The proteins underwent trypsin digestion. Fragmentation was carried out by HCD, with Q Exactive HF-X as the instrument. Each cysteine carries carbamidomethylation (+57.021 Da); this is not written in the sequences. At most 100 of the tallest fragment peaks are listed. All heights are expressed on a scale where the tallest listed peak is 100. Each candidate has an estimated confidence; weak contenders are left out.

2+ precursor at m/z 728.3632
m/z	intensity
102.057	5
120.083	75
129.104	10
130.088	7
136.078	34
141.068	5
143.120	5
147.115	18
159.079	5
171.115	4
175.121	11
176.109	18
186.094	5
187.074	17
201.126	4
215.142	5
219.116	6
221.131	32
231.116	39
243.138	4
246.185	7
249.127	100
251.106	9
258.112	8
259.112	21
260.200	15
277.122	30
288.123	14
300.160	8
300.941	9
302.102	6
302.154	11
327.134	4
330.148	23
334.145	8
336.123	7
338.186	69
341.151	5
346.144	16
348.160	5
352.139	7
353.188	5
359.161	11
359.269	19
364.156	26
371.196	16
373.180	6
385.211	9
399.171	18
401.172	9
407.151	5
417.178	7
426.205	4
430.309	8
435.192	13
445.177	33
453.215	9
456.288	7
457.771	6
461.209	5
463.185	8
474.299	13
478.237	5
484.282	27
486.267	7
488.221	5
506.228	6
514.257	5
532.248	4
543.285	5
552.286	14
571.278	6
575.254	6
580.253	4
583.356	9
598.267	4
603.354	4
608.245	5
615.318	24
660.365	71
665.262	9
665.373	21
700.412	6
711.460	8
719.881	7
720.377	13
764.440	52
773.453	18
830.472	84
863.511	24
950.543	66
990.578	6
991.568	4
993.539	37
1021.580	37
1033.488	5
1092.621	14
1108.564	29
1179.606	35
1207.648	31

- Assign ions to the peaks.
    147.115 y1 +K
  260.200 y2 +L
  359.269 y3 +V
  474.299 y4 +D
  660.365 y6 +GE
  773.453 y7 +I
  830.472 y8 +G
  993.539 y9 +Y
  1108.564 y10 +D
  1179.606 y11 +A
  277.122 b2 +EF
  348.160 b3 +A
  463.185 b4 +D
  129.104 y1-H2O
  130.088 y1-NH3
  456.288 y4-H2O
  259.112 b2-H2O
  330.148 b3-H2O
  445.177 b4-H2O
  608.245 b5-H2O
  665.262 b6-H2O
  102.057 a1
  249.127 a2
  143.120 internal GI-CO
  159.079 internal AD-CO
  171.115 internal GI
  187.074 internal AD
  219.116 internal FA
  300.160 internal IGE
  302.102 internal GED
  334.145 internal FAD
  336.123 internal DYG
  401.172 internal GEDV
  120.083 imm. F
  136.078 imm. Y

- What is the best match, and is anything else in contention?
  1. EFADYGIGEDVLK (confidence 99%)
Probable co-eluting peptide: FTDAASVVIVDYR (2+), giving y1 175.121, y2 338.186, b3 364.156, b4 435.192, y3 453.215, b5 506.228, y4 552.286, y5 665.373, y6 764.440, y7 863.511, y8 950.543, y9 1021.580, y10 1092.621, y11 1207.648